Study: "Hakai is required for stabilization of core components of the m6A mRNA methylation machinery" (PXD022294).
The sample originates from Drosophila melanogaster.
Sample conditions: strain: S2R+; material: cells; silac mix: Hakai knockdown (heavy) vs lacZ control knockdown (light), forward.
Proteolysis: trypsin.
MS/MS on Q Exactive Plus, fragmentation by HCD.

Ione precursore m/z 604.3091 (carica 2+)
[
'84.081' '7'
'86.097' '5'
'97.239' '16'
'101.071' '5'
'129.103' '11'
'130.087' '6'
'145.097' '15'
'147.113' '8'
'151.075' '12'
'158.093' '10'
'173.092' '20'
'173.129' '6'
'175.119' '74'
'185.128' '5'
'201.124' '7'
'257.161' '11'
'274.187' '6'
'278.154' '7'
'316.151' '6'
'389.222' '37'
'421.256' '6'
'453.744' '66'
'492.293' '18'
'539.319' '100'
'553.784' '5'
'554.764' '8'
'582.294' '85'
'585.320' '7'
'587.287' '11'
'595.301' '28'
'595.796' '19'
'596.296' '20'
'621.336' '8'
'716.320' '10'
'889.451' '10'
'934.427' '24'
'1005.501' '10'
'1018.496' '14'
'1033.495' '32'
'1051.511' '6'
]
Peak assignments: 145.097 is a2, 158.093 is y1-NH3, 173.092 is b2, 175.119 is y1, 257.161 is y2-NH3, 274.187 is y2, 389.222 is y6^2, 421.256 is y3, 453.744 is y7^2, 492.293 is y4, 553.784 is y9^2, 595.301 is precursor-H2O^2, 595.796 is precursor-NH3^2, 596.296 is precursor-NH3^2+i, 621.336 is y5, 716.320 is b6, 889.451 is y7-NH3, 934.427 is b8, 1005.501 is a9, 1018.496 is y8-NH3, 1033.495 is b9
Suggested sequence: TAEEREAFVR
Estimated confidence: very high
Other candidates: none close
Chemical formula: C51H82N16O18 | Intensity explained: 58% | Backbone bonds with an ion: 9 of 9 | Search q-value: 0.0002 | Measured neutral mass: 1206.604 Da | Order taken from the database: none